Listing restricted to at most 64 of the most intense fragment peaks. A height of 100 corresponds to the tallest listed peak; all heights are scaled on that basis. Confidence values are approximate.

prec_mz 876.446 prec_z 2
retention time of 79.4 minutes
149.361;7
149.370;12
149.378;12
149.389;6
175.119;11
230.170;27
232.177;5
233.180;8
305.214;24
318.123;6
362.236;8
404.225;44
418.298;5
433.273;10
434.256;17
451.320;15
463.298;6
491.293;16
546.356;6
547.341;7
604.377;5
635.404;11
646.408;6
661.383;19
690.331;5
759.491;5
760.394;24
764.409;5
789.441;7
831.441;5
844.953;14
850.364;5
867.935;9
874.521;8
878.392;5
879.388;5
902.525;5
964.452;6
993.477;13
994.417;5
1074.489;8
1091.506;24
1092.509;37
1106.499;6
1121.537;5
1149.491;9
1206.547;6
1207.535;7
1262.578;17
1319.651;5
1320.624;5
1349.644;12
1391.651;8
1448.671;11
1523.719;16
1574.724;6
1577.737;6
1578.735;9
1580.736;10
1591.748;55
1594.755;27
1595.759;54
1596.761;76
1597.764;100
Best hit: (tmtpro)-GALDQLC(cam)GAGGLC(cam)R (probable)
PTMs: a TMTpro tag on the N-terminus, carbamidomethylation on C7 and carbamidomethylation on C13 | Intensity explained: 16% | Cleavages seen: 8 of 13 | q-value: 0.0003 | Species: Homo sapiens | Precursor neutral mass: 1750.877 Da
What each peak is: y1 175.119, y7 690.331, y8 850.364, y10 1091.506, b1 362.236, b2 433.273, b3 546.356, b4 661.383, b5 789.441, b6 902.525, y2-17 318.123, y10-17 1074.489, precursor-17^2 867.935, whole tag 305.214

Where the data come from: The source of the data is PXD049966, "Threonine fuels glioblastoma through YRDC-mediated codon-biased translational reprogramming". The biological material was derived from Homo sapiens. Cell pellets lysed in NP-40 buffer with protease and phosphatase inhibitors; 50 µg protein trypsin-digested, TMTpro labelled, fractionated, and analysed on an Orbitrap Fusion Lumos with MS2 acquisition. Sample conditions: strain: GSC456; material: glioblastoma stem cells; health: glioblastoma; fraction: 04. Proteins were digested with trypsin. Instrument used: Orbitrap Fusion Lumos. Fragmentation used: HCD.